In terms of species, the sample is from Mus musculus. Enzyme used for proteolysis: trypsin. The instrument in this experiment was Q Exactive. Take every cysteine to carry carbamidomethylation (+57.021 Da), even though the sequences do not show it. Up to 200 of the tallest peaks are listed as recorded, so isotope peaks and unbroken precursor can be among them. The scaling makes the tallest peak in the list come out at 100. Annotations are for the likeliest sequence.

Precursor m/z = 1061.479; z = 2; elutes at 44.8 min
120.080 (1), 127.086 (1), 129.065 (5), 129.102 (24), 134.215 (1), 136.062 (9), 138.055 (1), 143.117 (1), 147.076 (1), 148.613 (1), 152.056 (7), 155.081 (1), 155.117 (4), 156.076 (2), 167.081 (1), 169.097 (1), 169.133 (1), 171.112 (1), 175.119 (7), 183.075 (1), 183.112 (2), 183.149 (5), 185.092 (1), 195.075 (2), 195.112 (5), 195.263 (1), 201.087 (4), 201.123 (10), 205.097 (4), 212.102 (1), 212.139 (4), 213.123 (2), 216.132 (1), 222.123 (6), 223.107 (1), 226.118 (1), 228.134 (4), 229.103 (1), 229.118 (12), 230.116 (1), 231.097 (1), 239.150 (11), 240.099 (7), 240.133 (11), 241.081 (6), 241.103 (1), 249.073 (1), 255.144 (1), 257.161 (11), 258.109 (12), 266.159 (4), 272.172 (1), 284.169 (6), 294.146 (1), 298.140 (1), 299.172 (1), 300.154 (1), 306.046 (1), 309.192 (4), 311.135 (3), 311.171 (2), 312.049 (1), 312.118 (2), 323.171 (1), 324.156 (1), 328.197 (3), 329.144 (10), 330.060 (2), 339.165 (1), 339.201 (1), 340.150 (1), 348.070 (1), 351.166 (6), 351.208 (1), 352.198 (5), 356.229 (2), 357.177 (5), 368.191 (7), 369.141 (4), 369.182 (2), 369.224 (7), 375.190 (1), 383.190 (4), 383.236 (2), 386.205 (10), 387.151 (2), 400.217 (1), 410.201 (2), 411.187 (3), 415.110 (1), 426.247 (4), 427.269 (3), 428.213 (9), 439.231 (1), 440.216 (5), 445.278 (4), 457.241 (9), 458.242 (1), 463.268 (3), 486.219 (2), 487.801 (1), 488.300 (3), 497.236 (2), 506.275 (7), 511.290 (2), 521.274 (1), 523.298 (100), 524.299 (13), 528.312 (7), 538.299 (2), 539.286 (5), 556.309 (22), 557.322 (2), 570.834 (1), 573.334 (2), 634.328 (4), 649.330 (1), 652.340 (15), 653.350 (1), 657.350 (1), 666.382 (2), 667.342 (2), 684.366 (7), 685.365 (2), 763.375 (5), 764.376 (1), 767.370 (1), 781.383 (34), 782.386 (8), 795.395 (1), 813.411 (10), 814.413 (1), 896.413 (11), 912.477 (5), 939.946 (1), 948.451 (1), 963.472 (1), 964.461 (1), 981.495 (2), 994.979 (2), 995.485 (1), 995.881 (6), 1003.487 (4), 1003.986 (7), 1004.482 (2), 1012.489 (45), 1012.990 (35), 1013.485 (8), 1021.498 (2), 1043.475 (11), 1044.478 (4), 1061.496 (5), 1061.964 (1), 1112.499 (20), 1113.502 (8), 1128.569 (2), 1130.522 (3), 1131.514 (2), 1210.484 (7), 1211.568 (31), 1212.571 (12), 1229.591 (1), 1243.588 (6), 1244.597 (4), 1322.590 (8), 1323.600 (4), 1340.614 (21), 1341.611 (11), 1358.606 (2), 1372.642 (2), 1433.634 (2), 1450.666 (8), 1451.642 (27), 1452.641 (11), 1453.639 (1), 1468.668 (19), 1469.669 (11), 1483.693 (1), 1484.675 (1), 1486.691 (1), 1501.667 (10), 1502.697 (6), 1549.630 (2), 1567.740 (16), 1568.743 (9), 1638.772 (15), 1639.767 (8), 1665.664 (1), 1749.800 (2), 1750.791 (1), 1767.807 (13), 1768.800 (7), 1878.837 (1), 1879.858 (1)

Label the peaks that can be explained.
175.119 [y1+ +R], 272.172 [y2+ +P], 369.224 [y3+ +P], 426.247 [y4+ +G], 523.298 [y5+ +P], 652.340 [y6+ +E], 781.383 [y7+ +E], 896.413 [y8+ +D], 1043.475 [y9+ +F], 1210.484 [y10+ +S[Phospho]], 257.161 [b2+ +KQ], 386.205 [b3+ +E], 457.241 [b4+ +A], 556.309 [b5+ +V], 684.366 [b6+ +Q], 813.411 [b7+ +E], 912.477 [b8+ +V], 255.144 [y2-NH3+], 352.198 [y3-NH3+], 506.275 [y5-NH3+], 634.328 [y6-H2O+], 763.375 [y7-H2O+], 1112.499 [y10-H3PO4+], 1211.568 [y11-H3PO4+], 1340.614 [y12-H3PO4+], 1468.668 [y13-H3PO4+], 1549.630 [y13-NH3+], 1567.740 [y14-H3PO4+], 1638.772 [y15-H3PO4+], 1767.807 [y16-H3PO4+], 948.451 [y17-H3PO4++], 239.150 [b2-H2O+], 240.133 [b2-NH3+], 368.191 [b3-H2O+], 439.231 [b4-H2O+], 440.216 [b4-NH3+], 538.299 [b5-H2O+], 539.286 [b5-NH3+], 667.342 [b6-NH3+], 795.395 [b7-H2O+], 981.495 [b9-H3PO4+], 1128.569 [b10-H3PO4+], 1243.588 [b11-H3PO4+], 1372.642 [b12-H3PO4+], 1501.667 [b13-H3PO4+], 528.312 [a5+], 1012.489 [precursor-H3PO4++], 127.086 [int PG-CO], 143.117 [int AV-CO], 155.081 [int PG], 171.112 [int AV], 183.075 [int EA-H2O], 195.112 [int PP], 201.087 [int EA], 201.123 [int EV-CO], 228.134 [int VQ], 229.118 [int EV], 240.099 [int QE-H2O], 258.109 [int QE], 299.172 [int AVQ], 300.154 [int EAV], 311.135 [int QEA-H2O], 329.144 [int QEA], 339.165 [int VQE-H2O], 357.177 [int VQE], 428.213 [int QEAV], 120.080 [immonium F], 241.103 [int QE-H2O M+1], 458.242 [b4+ M+1], 524.299 [y5+ M+1], 653.350 [y6+ M+1], 685.365 [b6+ M+1], 764.376 [y7-H2O+ M+1], 782.386 [y7+ M+1], 814.413 [b7+ M+1], 1012.990 [precursor-H3PO4++ M+1], 1013.485 [precursor-H3PO4++ M+2], 1044.478 [y9+ M+1], 1113.502 [y10-H3PO4+ M+1], 1212.571 [y11-H3PO4+ M+1], 1244.597 [b11-H3PO4+ M+1], 1341.611 [y12-H3PO4+ M+1], 1469.669 [y13-H3PO4+ M+1], 1568.743 [y14-H3PO4+ M+1], 1639.767 [y15-H3PO4+ M+1], 1768.800 [y16-H3PO4+ M+1]

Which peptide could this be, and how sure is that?
KQEAVQEVS[Phospho]FDEEPGPPR 99%

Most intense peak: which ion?
The ion observed at m/z 523.298 is y5+. It represents the last 5 residues (PGPPR), charge 1+.

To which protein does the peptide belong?
Microtubule-associated serine/threonine-protein kinase 3 (Mast3, Q3U214), residues 1281 to 1298.

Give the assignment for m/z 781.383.
The peak at m/z 781.383 comes from y7+, that is, the last 7 residues (EEPGPPR), charge 1+.

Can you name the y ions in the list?
y1, y2, y3, y4, y5, y6, y7, y8, y9 and y10.